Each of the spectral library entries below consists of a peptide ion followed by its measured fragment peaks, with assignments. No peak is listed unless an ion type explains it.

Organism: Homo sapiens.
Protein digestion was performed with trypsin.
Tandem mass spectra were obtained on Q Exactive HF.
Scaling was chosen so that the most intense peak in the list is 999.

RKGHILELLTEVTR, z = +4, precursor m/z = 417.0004
1) m/z 173.128 relInt 168 id internal-VT-CO
2) m/z 175.119 relInt 294 id y1
3) m/z 201.123 relInt 93 id internal-VT
4) m/z 203.103 relInt 104 id internal-TE-CO
5) m/z 215.138 relInt 89 id internal-LT
6) m/z 231.097 relInt 129 id internal-TE
7) m/z 240.145 relInt 107 id b4 2+
8) m/z 243.133 relInt 118 id internal-LE
9) m/z 259.140 relInt 135 id y2-NH3
10) m/z 276.166 relInt 334 id y2
11) m/z 296.686 relInt 100 id b5 2+
12) m/z 353.229 relInt 225 id b6 2+
13) m/z 375.234 relInt 691 id y3
14) m/z 408.743 relInt 134 id b7-H2O 2+
15) m/z 412.497 relInt 168 id prec-H2O 4+
16) m/z 412.748 relInt 244 id prec-NH3 4+
17) m/z 451.286 relInt 56 id a4
18) m/z 465.287 relInt 76 id b8-H2O 2+
19) m/z 474.292 relInt 999 id b8 2+
20) m/z 479.282 relInt 68 id b4
21) m/z 486.267 relInt 111 id y4-H2O
22) m/z 504.277 relInt 550 id y4
23) m/z 530.834 relInt 186 id b9 2+
24) m/z 572.351 relInt 79 id b10-H2O 2+
25) m/z 587.312 relInt 83 id y5-H2O
26) m/z 592.366 relInt 103 id b5
27) m/z 605.324 relInt 598 id y5
28) m/z 705.453 relInt 76 id b6
29) m/z 834.493 relInt 179 id b7
Confidence: 99%

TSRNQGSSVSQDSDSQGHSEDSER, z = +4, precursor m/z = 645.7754
1) m/z 187.107 relInt 79 id internal-SV
2) m/z 216.098 relInt 286 id internal-SQ
3) m/z 331.124 relInt 131 id internal-SQD
4) m/z 357.170 relInt 60 id b7-H2O 2+
5) m/z 366.176 relInt 60 id b7 2+
6) m/z 391.193 relInt 295 id y3
7) m/z 400.685 relInt 355 id b8-H2O 2+
8) m/z 409.691 relInt 162 id b8 2+
9) m/z 430.180 relInt 73 id y7 2+
10) m/z 450.220 relInt 97 id b9-H2O 2+
11) m/z 458.690 relInt 78 id y8 2+
12) m/z 459.233 relInt 79 id b4
13) m/z 493.735 relInt 60 id b10-H2O 2+
14) m/z 502.741 relInt 77 id b10 2+
15) m/z 506.220 relInt 121 id y4
16) m/z 566.236 relInt 293 id y10 2+
17) m/z 587.289 relInt 95 id b5
18) m/z 623.749 relInt 166 id y11 2+
19) m/z 635.262 relInt 106 id y5
20) m/z 658.261 relInt 66 id y12-H2O 2+
21) m/z 658.758 relInt 74 id y12-NH3 2+
22) m/z 667.265 relInt 502 id y12 2+
23) m/z 713.335 relInt 64 id b7-H2O
24) m/z 715.774 relInt 149 id y13-H2O 2+
25) m/z 722.294 relInt 411 id y6
26) m/z 724.779 relInt 914 id y13 2+
27) m/z 731.344 relInt 187 id b7
28) m/z 779.803 relInt 140 id y14-H2O 2+
29) m/z 780.296 relInt 499 id y14-NH3 2+
30) m/z 788.808 relInt 217 id y14 2+
31) m/z 790.385 relInt 104 id a8
32) m/z 800.364 relInt 413 id b8-H2O
33) m/z 818.374 relInt 571 id b8
34) m/z 823.318 relInt 232 id y15-H2O 2+
35) m/z 832.324 relInt 999 id y15 2+
36) m/z 859.351 relInt 198 id y7
37) m/z 881.857 relInt 87 id y16 2+
38) m/z 889.449 relInt 227 id a9
39) m/z 916.373 relInt 441 id y8
40) m/z 917.442 relInt 357 id b9
41) m/z 925.369 relInt 84 id y17 2+
42) m/z 986.463 relInt 65 id b10-H2O
43) m/z 1004.473 relInt 95 id b10
44) m/z 1044.434 relInt 90 id y9
45) m/z 1131.464 relInt 120 id y10
46) m/z 1333.528 relInt 58 id y12
47) m/z 1448.548 relInt 74 id y13
Confidence: 99%

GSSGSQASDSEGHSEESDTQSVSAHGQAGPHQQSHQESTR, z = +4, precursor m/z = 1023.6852
1) m/z 358.136 relInt 93 id b5-H2O
2) m/z 363.199 relInt 75 id y3
3) m/z 486.196 relInt 105 id b6-H2O
4) m/z 504.205 relInt 75 id b6
5) m/z 557.231 relInt 92 id b7-H2O
6) m/z 575.242 relInt 110 id b7
7) m/z 595.611 relInt 92 id y16 3+
8) m/z 620.301 relInt 71 id y5
9) m/z 648.302 relInt 75 id y18 3+
10) m/z 648.635 relInt 115 id y18 3+ iso1
11) m/z 696.324 relInt 93 id y12 2+
12) m/z 786.703 relInt 122 id y22 3+
13) m/z 824.382 relInt 299 id y15 2+
14) m/z 844.392 relInt 110 id y7
15) m/z 892.914 relInt 389 id y16 2+
16) m/z 928.431 relInt 186 id y17 2+
17) m/z 965.910 relInt 99 id y37 4+
18) m/z 966.166 relInt 212 id y37 4+ iso1
19) m/z 966.415 relInt 224 id y37 4+ iso2
20) m/z 969.100 relInt 91 id y27 3+
21) m/z 971.948 relInt 630 id y18 2+
22) m/z 987.676 relInt 138 id y38 4+
23) m/z 987.923 relInt 472 id y38 4+ iso1
24) m/z 988.174 relInt 447 id y38 4+ iso2
25) m/z 1009.435 relInt 90 id y39 4+
26) m/z 1009.685 relInt 80 id y39 4+ iso1
27) m/z 1019.189 relInt 227 id prec-H2O 4+
28) m/z 1019.435 relInt 736 id prec-NH3 4+
29) m/z 1019.685 relInt 999 id prec-NH3 4+ iso1
30) m/z 1021.480 relInt 170 id y19 2+
31) m/z 1033.793 relInt 158 id y29 3+
32) m/z 1064.996 relInt 370 id y20 2+
33) m/z 1100.498 relInt 144 id y9
34) m/z 1105.816 relInt 174 id y31 3+
35) m/z 1120.515 relInt 69 id y21-NH3 2+
36) m/z 1129.028 relInt 99 id y21 2+
37) m/z 1144.159 relInt 121 id y32 3+
38) m/z 1173.170 relInt 365 id y33 3+
39) m/z 1173.501 relInt 865 id y33 3+ iso1
40) m/z 1179.553 relInt 132 id y22 2+
41) m/z 1187.460 relInt 88 id b13
42) m/z 1196.850 relInt 369 id y34 3+
43) m/z 1239.535 relInt 76 id y35 3+
44) m/z 1268.546 relInt 97 id y36 3+
45) m/z 1287.553 relInt 86 id y37 3+
46) m/z 1316.555 relInt 70 id y38 3+
47) m/z 1453.141 relInt 90 id y27 2+
48) m/z 1734.628 relInt 73 id b18
Confidence: 99%